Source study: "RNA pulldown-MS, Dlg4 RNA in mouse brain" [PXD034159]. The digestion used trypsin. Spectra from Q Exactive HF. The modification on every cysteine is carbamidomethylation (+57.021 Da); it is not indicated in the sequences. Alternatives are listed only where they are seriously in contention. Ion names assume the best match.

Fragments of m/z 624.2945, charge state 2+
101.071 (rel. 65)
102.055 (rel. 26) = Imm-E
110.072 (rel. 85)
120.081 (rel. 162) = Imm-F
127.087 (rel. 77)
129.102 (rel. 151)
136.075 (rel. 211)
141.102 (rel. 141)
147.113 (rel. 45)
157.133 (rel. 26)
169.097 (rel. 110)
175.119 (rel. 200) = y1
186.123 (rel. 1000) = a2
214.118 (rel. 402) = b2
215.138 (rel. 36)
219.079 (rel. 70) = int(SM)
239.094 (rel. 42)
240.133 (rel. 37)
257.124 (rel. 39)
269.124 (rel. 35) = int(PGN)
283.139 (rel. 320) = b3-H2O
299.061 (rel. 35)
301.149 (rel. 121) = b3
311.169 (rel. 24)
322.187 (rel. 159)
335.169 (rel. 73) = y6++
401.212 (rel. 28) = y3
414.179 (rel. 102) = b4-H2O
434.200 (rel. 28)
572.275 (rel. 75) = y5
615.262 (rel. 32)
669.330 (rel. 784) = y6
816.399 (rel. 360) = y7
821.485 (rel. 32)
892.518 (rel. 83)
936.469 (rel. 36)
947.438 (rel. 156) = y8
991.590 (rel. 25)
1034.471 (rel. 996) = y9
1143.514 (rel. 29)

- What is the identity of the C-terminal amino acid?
  R, arginine.

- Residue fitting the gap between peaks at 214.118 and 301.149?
  Between the peaks lies a gap of 87.031, matching serine (S), for which the residue mass is 87.032.

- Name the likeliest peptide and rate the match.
  NVSMFPGNPER
Probability correct: 99%

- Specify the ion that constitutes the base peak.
  Ion: a2. m/z: 186.123. Corresponds to the first 2 residues (NV), charge 1+, minus CO.

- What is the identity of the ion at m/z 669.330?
  The peak at m/z 669.330 is assigned to y6, which represents the last 6 residues (PGNPER), charge 1+.

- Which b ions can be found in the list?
  b2 and b3.

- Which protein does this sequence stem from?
  Solute carrier family 12 member 5 (Slc12a5, Q91V14), residues 833 to 843.